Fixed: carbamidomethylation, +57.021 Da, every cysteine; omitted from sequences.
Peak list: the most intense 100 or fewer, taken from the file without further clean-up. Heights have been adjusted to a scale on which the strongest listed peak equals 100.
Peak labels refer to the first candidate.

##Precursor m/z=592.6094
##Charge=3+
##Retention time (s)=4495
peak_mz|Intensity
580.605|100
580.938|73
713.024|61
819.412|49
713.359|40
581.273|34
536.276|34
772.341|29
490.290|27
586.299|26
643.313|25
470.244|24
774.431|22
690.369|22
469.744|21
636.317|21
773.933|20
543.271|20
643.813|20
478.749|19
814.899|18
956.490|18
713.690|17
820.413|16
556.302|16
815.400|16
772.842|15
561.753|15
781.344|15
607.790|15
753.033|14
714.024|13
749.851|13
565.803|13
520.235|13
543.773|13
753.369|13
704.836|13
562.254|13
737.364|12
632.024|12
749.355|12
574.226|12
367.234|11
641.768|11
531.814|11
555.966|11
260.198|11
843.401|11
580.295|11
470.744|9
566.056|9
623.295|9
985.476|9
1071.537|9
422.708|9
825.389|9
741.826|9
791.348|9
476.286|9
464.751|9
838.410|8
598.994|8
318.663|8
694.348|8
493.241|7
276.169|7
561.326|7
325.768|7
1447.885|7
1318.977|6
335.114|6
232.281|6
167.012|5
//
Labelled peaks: 276.17: y2 +TR, 476.29: y4 +SI, 636.32: y5 +C, 318.66: y5++, 737.36: y6 +T, 838.41: y7 +T, 985.48: y8 +F, 493.24: y8++, 781.34: y13++, 791.35: b7, 772.34: y13-H2O++, 772.84: y13-H2O++ iso1
Likeliest peptide: TLGEMMQFTTCSITR
How sure: 90%
Not ruled out: none in contention
Mods: only the fixed ones
Chemical formula: C73H122N20O25S3
Calculated mass: 1774.8052 Da
Mass error: +0.7 ppm
Measured neutral mass: 1774.806 Da
Residues whose order the peaks leave open: T1-L2, G3-Q7, S12-I13, T14-R15

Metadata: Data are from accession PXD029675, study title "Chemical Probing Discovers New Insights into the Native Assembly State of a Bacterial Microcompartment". The origin of the sample is Salmonella enterica subsp. enterica serovar Typhimurium str. LT2. Chemical probes were used to study the native assembly state of a bacterial microcompartment from Salmonella typhimurium LT2. Purified microcompartments were cross-linked with DSSO and analysed by cross-linking mass spectrometry to map protein-protein interactions among shell and cargo proteins. The runs are search results of one cross-linked sample acquired with different fragmentation strategies. Sample conditions: strain: LT2; treatment: DSSO cross-linker. The proteins had been digested by trypsin. Fragment spectra were generated by CID and measured on Orbitrap Fusion Lumos.